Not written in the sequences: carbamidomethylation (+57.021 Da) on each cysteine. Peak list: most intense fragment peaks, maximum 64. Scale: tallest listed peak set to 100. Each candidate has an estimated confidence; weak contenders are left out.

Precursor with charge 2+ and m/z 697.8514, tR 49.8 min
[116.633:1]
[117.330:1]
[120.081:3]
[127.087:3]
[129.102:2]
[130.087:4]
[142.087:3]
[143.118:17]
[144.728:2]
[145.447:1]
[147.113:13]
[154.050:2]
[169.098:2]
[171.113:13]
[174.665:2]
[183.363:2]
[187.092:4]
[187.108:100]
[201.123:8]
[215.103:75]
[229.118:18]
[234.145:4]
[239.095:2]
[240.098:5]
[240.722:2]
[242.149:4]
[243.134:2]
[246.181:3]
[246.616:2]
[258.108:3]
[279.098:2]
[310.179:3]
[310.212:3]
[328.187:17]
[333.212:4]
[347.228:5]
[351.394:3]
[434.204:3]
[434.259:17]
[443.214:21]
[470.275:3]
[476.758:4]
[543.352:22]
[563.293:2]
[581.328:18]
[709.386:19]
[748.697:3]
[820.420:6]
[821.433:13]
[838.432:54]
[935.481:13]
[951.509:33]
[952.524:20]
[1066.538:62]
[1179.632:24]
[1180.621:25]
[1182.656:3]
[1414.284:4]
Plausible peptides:
1. DVLDIEQFSTVK via the M+1 peak 90%
Modifications: none; Explained intensity: 73%; Observed mass: 1393.688 Da (M+1 peak); Order not shown by the fragments: D1-V2
Explained peaks: 120.081 -> immonium F | 129.102 -> y1-H2O | 130.087 -> y1-NH3 | 147.113 -> y1 | 187.108 -> a2 | 201.123 -> internal TV | 215.103 -> b2 | 229.118 -> internal LD | 240.098 -> internal EQ-H2O | 243.134 -> internal IE | 246.181 -> y2 | 258.108 -> internal EQ | 310.179 -> b3-H2O | 328.187 -> b3 | 347.228 -> y3 | 434.259 -> y4 | 443.214 -> b4 | 581.328 -> y5 | 709.386 -> y6 | 820.420 -> y7-H2O | 838.432 -> y7 | 951.509 -> y8 | 1066.538 -> y9 | 1179.632 -> y10

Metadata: The origin of the sample is Homo sapiens. Digestion enzyme: trypsin. Fragmentation was done with HCD.